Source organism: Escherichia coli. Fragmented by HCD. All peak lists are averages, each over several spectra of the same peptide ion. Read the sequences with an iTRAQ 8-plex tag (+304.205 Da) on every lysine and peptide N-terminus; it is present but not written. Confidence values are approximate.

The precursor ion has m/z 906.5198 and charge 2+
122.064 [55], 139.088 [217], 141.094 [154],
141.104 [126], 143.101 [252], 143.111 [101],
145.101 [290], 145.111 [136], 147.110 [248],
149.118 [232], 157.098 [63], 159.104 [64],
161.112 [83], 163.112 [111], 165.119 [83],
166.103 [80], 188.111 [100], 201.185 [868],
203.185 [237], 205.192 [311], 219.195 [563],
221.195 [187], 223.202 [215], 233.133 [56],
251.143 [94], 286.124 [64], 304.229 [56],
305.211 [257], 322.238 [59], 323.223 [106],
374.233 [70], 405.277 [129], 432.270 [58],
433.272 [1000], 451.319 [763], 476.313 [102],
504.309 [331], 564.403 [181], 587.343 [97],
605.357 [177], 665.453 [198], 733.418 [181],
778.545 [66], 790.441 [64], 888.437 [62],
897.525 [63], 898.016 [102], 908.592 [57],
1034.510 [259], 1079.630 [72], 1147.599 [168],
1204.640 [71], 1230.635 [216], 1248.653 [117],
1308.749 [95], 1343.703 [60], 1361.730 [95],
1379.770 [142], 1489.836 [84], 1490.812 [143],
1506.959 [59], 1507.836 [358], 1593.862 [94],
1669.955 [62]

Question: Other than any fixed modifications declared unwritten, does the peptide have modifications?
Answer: None.

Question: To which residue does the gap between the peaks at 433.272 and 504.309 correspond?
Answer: The separation is 71.037, consistent with alanine (A) at residue mass 71.037.

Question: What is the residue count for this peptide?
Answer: 11 residues long.

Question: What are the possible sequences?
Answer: QATQGDELTIK
Posterior probability: 99%
Next best: n/a

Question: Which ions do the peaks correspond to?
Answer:
mz,ion
451.319,y1
564.403,y2
665.453,y3
778.545,y4
1079.630,y7
1308.749,y9
1379.770,y10
433.272,b1
504.309,b2
605.357,b3
733.418,b4
790.441,b5
1034.510,b7
1147.599,b8
1248.653,b9
1361.730,b10
587.343,b3-H2O
888.437,b6-NH3
1230.635,b9-H2O
1343.703,b10-H2O
405.277,a1
476.313,a2
897.525,precursor-H2O 2+
898.016,precursor-NH3 2+
305.211,cleaved tag

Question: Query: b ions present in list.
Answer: b1, b2, b3, b4, b5, b7, b8, b9 and b10.

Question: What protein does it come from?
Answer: Coenzyme A biosynthesis bifunctional protein CoaBC (coaBC, P0ABQ0), residues 293 to 303.

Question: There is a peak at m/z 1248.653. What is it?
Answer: It is b9 at m/z 1248.653: the first 9 residues (QATQGDELT), charge 1+.

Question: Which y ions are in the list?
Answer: y1, y2, y3, y4, y7, y9 and y10.